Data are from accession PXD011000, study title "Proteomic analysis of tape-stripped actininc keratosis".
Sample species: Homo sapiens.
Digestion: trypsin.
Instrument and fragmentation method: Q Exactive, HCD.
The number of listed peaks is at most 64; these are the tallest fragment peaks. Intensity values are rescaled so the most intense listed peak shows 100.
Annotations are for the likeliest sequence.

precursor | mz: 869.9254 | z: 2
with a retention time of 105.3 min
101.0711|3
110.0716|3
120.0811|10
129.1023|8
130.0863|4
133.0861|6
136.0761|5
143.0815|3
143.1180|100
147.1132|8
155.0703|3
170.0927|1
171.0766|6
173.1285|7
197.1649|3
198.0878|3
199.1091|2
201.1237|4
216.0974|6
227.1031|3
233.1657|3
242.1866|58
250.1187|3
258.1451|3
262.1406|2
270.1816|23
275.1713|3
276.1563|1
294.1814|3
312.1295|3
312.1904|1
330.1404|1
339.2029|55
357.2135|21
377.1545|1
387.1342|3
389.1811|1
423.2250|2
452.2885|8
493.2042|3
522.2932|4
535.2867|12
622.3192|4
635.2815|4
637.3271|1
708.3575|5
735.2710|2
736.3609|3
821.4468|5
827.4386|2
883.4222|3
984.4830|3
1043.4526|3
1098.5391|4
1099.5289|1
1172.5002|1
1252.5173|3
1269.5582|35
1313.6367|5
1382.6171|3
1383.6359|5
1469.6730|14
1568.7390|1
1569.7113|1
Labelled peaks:
y1 +K 147.11
y3 +GA 275.17
y5 +PY 535.29
y6 +S 622.32
y7 +N 736.36
y8 +F 883.42
y9 +C(cam) 1043.45
y10 +E 1172.50
y11 +P 1269.56
y11++ 635.28
y13 +SL 1469.67
y14 +V 1568.74
b2 +(cam)-IV 270.18
b3 +S 357.21
y1-H2O 129.10
y1-NH3 130.09
y2-NH3 201.12
y3-NH3 258.15
y11-NH3 1252.52
b3-H2O 339.20
b4-H2O 452.29
b9-H2O 1099.53
a1 143.12
a2 242.19
internal-PE-CO 199.11
internal-PE 227.10
internal-PEC(cam) 387.13
internal-PYGA 389.18
internal-PEC(cam)FNS 735.27
Imm-F 120.08
Imm-Y 136.08
First choice: (cam)-IVSLPEC(cam)FNSPYGAK
Chance of being right: 85%
Modified residues: carbamidomethylation on the N-terminus and carbamidomethylation on C7; Formula: C78H119N19O24S; Theoretical neutral mass: 1737.8396 Da; Precursor error: -1.9 ppm; Intensity explained: 79%; Source protein: Omega-amidase NIT2 (NIT2, Q9NQR4); Location: 38-52; Protein's organism: Homo sapiens; Order not fixed by the main ion series: P11-Y12, G13-A14